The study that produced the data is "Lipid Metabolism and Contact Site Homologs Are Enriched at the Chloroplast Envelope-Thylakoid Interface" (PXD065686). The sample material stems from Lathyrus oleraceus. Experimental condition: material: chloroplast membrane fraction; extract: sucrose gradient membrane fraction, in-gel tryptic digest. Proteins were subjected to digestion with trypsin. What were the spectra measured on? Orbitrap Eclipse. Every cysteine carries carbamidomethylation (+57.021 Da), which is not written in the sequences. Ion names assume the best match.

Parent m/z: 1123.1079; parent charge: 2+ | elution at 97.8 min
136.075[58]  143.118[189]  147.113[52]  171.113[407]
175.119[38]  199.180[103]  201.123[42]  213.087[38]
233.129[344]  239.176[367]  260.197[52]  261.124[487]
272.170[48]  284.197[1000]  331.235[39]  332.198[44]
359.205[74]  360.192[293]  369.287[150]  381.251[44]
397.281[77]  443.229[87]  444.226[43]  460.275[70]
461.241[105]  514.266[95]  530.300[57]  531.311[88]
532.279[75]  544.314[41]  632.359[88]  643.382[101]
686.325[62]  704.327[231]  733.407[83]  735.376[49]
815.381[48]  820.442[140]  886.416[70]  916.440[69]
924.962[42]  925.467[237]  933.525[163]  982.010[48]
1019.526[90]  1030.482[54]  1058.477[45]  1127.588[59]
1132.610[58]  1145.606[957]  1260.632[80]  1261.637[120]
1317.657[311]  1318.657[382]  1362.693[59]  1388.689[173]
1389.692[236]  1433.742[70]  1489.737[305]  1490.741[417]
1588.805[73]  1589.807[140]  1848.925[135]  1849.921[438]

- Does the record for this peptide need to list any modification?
  No modifications to list.

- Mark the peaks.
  [(136.075, "imm Y"), (143.118, "a2"), (147.113, "y1"), (171.113, "b2"), (201.123, "int VT"), (213.087, "int DP"), (233.129, "int PY-CO"), (260.197, "y2"), (261.124, "int PY"), (284.197, "b3"), (331.235, "y3"), (360.192, "int PYV"), (369.287, "a4"), (397.281, "b4"), (460.275, "y4"), (461.241, "int PYVT"), (531.311, "y5"), (532.279, "int PYVTA"), (632.359, "y6"), (733.407, "y7"), (820.442, "y8"), (924.962, "y18^2+"), (933.525, "y9"), (1127.588, "y11-H2O"), (1145.606, "y11"), (1260.632, "y12"), (1261.637, "y12 13C"), (1317.657, "y13"), (1318.657, "y13 13C"), (1388.689, "y14"), (1389.692, "y14 13C"), (1489.737, "y15"), (1490.741, "y15 13C"), (1588.805, "y16"), (1589.807, "y16 13C"), (1848.925, "y18")]

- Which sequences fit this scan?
  VALIPYVTAGDPDLSTTAEALK [0.99]